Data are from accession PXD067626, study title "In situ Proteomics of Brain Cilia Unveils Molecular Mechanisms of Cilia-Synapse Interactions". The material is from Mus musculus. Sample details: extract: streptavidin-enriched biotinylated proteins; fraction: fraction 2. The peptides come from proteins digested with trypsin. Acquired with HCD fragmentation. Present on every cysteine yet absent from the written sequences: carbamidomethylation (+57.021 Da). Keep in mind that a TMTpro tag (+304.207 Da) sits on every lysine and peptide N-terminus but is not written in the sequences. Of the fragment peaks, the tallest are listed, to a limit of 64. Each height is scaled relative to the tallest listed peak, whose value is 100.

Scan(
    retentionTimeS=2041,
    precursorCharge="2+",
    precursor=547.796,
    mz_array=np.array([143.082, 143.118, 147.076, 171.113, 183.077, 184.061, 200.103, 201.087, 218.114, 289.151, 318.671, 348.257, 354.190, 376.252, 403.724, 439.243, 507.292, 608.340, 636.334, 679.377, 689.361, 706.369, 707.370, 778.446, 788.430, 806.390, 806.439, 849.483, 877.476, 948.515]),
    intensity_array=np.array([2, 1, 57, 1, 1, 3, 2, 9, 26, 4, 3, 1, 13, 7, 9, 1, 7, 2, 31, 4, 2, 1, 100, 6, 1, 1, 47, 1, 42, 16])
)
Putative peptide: AMEAVAAQ (0.99)
Mods: only the fixed ones | Elemental formula: C40[13C]7H80N10[15N]2O15S | Theoretical neutral mass: 1093.5762 Da | Backbone bonds with an ion: 7 of 7 | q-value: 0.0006 | Precursor neutral mass: 1093.577 Da
Fragment annotation: 143.082 (internal AA), 143.118 (internal AV-CO), 147.076 (y1+), 171.113 (internal AV), 200.103 (y2-H2O+), 201.087 (y2-NH3+), 218.114 (y2+), 289.151 (y3+), 348.257 (a1+), 376.252 (b1+), 507.292 (b2+), 608.340 (a3+), 636.334 (b3+), 679.377 (a4+), 689.361 (b4-H2O+), 707.370 (b4+), 778.446 (a5+), 788.430 (b5-H2O+), 806.439 (b5+), 849.483 (a6+), 877.476 (b6+), 948.515 (b7+)